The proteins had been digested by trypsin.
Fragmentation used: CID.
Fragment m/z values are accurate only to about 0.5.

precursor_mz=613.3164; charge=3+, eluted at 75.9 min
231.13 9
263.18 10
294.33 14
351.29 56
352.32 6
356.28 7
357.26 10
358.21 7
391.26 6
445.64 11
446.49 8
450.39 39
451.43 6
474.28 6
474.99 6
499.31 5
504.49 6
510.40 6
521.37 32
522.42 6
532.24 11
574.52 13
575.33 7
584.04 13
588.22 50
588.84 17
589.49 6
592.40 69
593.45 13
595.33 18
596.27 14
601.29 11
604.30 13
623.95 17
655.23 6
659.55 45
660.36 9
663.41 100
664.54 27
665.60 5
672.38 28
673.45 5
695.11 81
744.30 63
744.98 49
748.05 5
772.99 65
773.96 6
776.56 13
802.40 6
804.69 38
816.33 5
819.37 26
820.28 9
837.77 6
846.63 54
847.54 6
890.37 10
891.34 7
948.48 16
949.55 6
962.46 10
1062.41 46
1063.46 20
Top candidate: TEIQEAFAGDIAAAVGFK (firm, 99%)
PTMs: none; Precursor error: +0.9 ppm; Matched intensity: 80%; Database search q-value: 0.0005; Protein: Elongation factor G (fusA, A0A1M5ZRX4); Organism: Butyrivibrio fibrisolvens; Observed mass: 1836.927 Da
Peak identities:
231.13	b2
294.33	y2
351.29	y3
352.32	y3 isotope
450.39	y4
451.43	y4 isotope
474.28	b9^2
474.99	y10^2
510.40	y11^2
521.37	y5
522.42	y5 isotope
532.24	b10^2
584.04	y12^2
588.22	b11^2
592.40	y6
593.45	y6 isotope
601.29	b5
623.95	b12^2
659.55	b13^2
663.41	y7
664.54	y7 isotope
672.38	b6
673.45	b6 isotope
695.11	b14^2
744.30	b15^2
748.05	y15^2
772.99	b16^2
776.56	y8
802.40	b7-17
804.69	y16^2
819.37	b7
820.28	b7 isotope
846.63	b17^2
890.37	b8
891.34	b8 isotope
948.48	y10
949.55	y10 isotope
1062.41	b10
1063.46	b10 isotope